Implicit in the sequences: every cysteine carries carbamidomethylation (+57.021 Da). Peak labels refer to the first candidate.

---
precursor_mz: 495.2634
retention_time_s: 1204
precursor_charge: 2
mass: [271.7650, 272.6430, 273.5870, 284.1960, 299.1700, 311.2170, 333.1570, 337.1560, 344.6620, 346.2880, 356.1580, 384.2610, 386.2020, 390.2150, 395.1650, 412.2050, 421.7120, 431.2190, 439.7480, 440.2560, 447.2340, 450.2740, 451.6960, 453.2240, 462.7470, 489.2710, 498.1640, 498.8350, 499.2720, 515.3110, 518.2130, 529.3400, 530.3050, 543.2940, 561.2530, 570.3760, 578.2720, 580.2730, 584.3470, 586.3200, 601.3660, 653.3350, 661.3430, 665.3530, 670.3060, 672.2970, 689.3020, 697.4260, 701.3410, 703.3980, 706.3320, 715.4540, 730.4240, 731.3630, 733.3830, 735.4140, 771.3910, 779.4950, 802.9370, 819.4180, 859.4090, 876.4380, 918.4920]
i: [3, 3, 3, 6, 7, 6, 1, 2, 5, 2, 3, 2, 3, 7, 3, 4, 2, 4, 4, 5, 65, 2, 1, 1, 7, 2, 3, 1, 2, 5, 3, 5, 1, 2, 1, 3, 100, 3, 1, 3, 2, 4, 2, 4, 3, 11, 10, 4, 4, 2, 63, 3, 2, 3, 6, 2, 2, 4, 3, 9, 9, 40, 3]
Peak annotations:
m/z 390.2150: y3
m/z 447.2340: y4
m/z 578.2720: y5
m/z 706.3320: y6
m/z 819.4180: y7
m/z 876.4380: y8
m/z 284.1960: b3
m/z 543.2940: b5
m/z 561.2530: y5-NH3
m/z 689.3020: y6-NH3
m/z 344.6620: y6-H2O^2
m/z 859.4090: y8-NH3
m/z 299.1700: internal-GLQ
Likeliest peptide: IGLQMGTNR (99%)
Molecular formula: C40H72N14O13S | Monoisotopic mass: 988.5124 Da | Mass error: -0.2 ppm | Backbone bonds with an ion: 6 of 8 | Observed mass: 988.512 Da | Specificity: one end was not made by the enzyme | Order not shown by the fragments: T7-R9

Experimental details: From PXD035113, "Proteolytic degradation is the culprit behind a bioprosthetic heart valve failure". The sample analysed here came from Homo sapiens. The proteins were cleaved with trypsin. For these measurements the instrument was maXis.